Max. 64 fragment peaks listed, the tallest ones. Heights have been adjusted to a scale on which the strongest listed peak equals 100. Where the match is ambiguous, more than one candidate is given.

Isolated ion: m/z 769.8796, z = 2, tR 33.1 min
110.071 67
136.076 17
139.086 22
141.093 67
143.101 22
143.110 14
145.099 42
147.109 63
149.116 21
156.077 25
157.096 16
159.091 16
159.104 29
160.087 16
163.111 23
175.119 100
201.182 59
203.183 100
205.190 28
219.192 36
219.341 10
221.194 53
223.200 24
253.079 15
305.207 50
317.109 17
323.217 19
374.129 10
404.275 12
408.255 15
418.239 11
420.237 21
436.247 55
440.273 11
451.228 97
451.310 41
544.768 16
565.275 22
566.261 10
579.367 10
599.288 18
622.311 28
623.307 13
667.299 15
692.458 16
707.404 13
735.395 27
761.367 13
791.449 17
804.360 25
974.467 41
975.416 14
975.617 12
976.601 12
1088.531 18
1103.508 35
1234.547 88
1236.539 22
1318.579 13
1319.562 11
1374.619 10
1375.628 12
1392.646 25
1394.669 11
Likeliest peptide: (itraq8)-MEGIHTDFER
Conf.: 99%
Could also be: none
Modified residues: an iTRAQ 8-plex tag on the N-terminus
Molecular formula: C59[13C]7H103N18[15N]O21S
Mass error: -3.6 ppm
Intensity explained: 32%
Backbone bonds with an ion: 8 of 9
Measured neutral mass: 1537.745 Da
Cleavage: one end was not made by the enzyme
Interpreted peaks: 110.071 (Imm-H), 175.119 (y1), 408.255 (a1), 436.247 (b1), 451.228 (y3), 544.768 (b7^2+), 566.261 (y4), 622.311 (b3), 667.299 (y5), 707.404 (a4), 735.395 (b4), 761.367 (parent-17^2+), 804.360 (y6), 974.467 (y8), 1088.531 (b7), 1103.508 (y9)

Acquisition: Sample: Penaeus vannamei. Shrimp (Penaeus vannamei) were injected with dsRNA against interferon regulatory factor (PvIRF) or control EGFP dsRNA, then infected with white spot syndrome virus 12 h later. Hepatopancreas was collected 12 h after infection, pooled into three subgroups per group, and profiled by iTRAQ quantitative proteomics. Digestion protease: trypsin. Spectra from Q Exactive HF.